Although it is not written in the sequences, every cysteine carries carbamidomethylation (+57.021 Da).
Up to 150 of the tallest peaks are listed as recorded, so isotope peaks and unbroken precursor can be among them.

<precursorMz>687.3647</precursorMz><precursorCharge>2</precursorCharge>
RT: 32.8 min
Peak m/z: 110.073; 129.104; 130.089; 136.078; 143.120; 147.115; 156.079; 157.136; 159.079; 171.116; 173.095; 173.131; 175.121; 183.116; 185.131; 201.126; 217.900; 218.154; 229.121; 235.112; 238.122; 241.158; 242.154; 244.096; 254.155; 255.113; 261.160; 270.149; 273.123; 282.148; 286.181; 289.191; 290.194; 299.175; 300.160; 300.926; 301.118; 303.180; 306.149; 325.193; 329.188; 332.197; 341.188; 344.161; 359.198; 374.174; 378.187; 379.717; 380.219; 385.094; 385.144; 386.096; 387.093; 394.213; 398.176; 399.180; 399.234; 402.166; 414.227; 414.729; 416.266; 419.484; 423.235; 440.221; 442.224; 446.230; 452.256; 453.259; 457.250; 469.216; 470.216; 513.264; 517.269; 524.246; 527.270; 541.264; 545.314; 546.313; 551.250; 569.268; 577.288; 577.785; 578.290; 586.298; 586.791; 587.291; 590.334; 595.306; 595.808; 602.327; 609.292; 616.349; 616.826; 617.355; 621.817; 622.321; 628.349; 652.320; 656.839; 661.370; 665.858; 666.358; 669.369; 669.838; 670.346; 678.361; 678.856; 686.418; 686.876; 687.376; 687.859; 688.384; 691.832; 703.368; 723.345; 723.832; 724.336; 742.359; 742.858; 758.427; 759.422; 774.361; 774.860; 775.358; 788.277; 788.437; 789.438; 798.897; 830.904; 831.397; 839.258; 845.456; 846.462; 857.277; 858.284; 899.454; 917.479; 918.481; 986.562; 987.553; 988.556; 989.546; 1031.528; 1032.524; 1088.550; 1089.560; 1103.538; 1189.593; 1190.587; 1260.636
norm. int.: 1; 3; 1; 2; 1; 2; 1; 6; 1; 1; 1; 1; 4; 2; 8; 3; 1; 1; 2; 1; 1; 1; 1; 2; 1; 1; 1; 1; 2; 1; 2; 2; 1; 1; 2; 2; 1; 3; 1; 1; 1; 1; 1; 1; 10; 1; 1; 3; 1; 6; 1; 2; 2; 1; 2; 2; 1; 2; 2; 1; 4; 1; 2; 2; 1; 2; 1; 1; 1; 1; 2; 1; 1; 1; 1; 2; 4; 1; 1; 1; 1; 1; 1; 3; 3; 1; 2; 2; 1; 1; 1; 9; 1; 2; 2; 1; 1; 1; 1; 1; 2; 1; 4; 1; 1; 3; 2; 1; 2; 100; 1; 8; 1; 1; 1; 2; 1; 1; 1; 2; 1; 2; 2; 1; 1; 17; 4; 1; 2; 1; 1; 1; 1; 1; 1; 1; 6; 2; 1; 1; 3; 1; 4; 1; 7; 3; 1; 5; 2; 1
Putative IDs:
#1 LATGNETAAEIQR [99%]
Mods: none
Precursor mass error: +14.7 ppm
Matched intensity: 34%
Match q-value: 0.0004
Residues whose order the peaks leave open: T7-A8
Assignments:
157.136  a(2)
159.079  int(TG)
173.095  int(AT)
175.121  y(1)
185.131  b(2)
242.154  int(IQ)
244.096  int(NE)
255.113  int(TGN-H2O)
273.123  int(TGN)
286.181  b(3)
301.118  int(GNE)
303.180  y(2)
325.193  b(4)-H2O
344.161  int(ATGN)
399.234  y(3)-NH3
402.166  int(TGNE)
416.266  y(3)
440.221  b(5)-NH3
457.250  b(5)
545.314  y(4)
546.313  y(4) 13C
569.268  b(6)-NH3
586.298  y(11)-H2O++
586.791  y(11)-NH3++
587.291  y(11)-NH3++ 13C
595.306  y(11)++
595.808  y(11)++ 13C
616.349  y(5)
617.355  y(5) 13C
621.817  y(12)-H2O++
622.321  y(12)-H2O++ 13C
669.369  y(6)-H2O
678.361  prec-H2O++
788.437  y(7)
789.438  y(7) 13C
917.479  y(8)
918.481  y(8) 13C
1031.528  y(9)
1032.524  y(9) 13C
1088.550  y(10)
1089.560  y(10) 13C
1189.593  y(11)
1190.587  y(11) 13C
1260.636  y(12)

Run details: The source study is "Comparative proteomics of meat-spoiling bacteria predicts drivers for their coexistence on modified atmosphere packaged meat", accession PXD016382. Recorded for this sample: material: bacterial cells; medium: meat simulation medium; time: exponential growth phase. Proteolysis: trypsin. Fragment spectra were generated by HCD and measured on Q Exactive HF-X.